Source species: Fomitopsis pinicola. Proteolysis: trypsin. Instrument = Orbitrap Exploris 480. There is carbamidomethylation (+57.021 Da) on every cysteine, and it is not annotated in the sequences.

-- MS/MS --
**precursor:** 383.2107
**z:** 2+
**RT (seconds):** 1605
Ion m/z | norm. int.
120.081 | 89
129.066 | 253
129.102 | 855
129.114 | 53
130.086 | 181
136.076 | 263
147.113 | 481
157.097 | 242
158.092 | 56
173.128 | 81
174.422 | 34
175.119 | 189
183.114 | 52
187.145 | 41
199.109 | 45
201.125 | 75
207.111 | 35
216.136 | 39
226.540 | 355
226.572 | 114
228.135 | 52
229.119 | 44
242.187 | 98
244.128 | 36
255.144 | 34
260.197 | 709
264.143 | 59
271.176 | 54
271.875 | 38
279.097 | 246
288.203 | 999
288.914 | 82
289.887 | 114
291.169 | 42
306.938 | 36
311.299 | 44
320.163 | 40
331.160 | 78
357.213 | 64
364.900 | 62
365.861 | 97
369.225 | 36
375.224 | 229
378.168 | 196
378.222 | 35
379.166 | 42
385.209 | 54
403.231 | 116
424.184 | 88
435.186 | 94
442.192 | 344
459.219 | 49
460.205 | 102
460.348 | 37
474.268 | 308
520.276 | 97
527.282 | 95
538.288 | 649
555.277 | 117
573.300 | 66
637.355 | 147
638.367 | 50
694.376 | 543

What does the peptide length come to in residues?
7 residues long.

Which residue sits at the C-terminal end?
Lysine [K].

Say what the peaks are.
129.066 is b2 | 129.102 is y1-18 | 130.086 is y1-17 | 136.076 is imm(Y) | 147.113 is y1 | 228.135 is b3 | 242.187 is y2-18 | 260.197 is y2 | 320.163 is internal GVY | 357.213 is y3-18 | 375.224 is y3 | 378.168 is internal VYD | 435.186 is internal GVYD | 520.276 is y4-18 | 538.288 is y4 | 637.355 is y5 | 694.376 is y6

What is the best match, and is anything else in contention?
AGVYDLK, 0.99

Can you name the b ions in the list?
b2 and b3.

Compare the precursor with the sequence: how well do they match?
That is an error of 0.0 ppm, since the calculated m/z is 383.2107.

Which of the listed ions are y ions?
y1, y2, y3, y4, y5 and y6.

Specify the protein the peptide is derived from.
Delta-aminolevulinic acid dehydratase (DAEQUDRAFT_724784, A0A165RQ76, Daedalea quercina), residues 297 to 303 (shared; other genes: 1).